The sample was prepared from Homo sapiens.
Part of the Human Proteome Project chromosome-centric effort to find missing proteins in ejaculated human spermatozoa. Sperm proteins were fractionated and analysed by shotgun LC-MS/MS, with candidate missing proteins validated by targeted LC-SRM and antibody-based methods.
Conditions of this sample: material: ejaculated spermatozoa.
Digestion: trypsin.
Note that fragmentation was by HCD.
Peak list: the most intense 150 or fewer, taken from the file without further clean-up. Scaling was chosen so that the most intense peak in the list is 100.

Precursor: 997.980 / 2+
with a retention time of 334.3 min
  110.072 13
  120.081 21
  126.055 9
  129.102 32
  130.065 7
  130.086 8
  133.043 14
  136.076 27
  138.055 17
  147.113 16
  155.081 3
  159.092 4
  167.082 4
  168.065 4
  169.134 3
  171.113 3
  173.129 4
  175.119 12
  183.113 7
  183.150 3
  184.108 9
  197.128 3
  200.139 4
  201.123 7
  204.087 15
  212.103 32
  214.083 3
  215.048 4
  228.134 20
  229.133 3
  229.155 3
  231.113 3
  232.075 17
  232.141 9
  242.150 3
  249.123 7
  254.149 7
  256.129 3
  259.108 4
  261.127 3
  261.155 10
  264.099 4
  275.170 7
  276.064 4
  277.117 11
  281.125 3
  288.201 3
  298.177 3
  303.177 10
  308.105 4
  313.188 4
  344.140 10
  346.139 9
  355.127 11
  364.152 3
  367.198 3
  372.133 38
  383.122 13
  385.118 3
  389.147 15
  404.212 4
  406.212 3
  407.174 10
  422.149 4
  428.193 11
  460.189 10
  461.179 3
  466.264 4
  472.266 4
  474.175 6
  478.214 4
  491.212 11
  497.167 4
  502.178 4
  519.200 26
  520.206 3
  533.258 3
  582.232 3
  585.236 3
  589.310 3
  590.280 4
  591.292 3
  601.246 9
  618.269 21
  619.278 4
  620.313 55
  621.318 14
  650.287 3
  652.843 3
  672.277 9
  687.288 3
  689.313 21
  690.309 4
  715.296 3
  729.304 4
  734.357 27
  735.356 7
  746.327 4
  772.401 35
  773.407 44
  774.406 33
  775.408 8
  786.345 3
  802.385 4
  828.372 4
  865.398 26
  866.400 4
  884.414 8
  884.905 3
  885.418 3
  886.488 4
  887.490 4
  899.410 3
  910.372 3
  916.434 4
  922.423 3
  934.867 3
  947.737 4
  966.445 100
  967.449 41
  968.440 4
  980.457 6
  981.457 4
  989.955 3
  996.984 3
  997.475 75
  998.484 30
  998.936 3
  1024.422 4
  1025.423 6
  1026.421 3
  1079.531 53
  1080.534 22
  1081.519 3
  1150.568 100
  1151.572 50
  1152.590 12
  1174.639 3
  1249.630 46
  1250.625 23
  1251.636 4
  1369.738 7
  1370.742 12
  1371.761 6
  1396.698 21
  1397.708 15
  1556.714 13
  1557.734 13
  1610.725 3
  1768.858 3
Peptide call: LNPNC[+57.0215]FVAITMNPGYAGR (firm)
Mods: carbamidomethylation on C5; Monoisotopic mass: 1993.9502 Da; Bond coverage: 12 of 17; From protein: Dynein axonemal heavy chain 12 (DNAH12, Q6ZR08); Protein positions: 1345-1362; Organism: Homo sapiens; Measured neutral mass: 1993.945 Da
Ion assignments: immonium F (120.081) | immonium C(cam) (133.043) | immonium Y (136.076) | internal-PG (155.081) | internal-VA (171.113) | y1 (175.119) | internal-NP-CO (184.108) | a2 (200.139) | internal-NP (212.103) | b2 (228.134) | y2 (232.141) | y3 (303.177) | internal-C[+57.0215]F (308.105) | internal-PNC[+57.0215] (372.133) | internal-C[+57.0215]FV (407.174) | internal-NC[+57.0215]F (422.149) | internal-C[+57.0215]FVA (478.214) | internal-PNC[+57.0215]F (519.200) | internal-PNC[+57.0215]F M+1 (520.206) | b5-NH3 (582.232) | internal-PNC[+57.0215]FV (618.269) | internal-PNC[+57.0215]FV M+1 (619.278) | y6 (620.313) | y6 M+1 (621.318) | b6-NH3 (729.304) | y7 (734.357) | y7 M+1 (735.356) | b6 (746.327) | b7-NH3 (828.372) | y8 (865.398) | y8 M+1 (866.400) | y16^2 (884.414) | b8-NH3 (899.410) | b8 (916.434) | y9 (966.445) | y9 M+1 (967.449) | y10 (1079.531) | y10 M+1 (1080.534) | y11 (1150.568) | y11 M+1 (1151.572) | y12 (1249.630) | y12 M+1 (1250.625) | y12 M+2 (1251.636) | y13 (1396.698) | y13 M+1 (1397.708)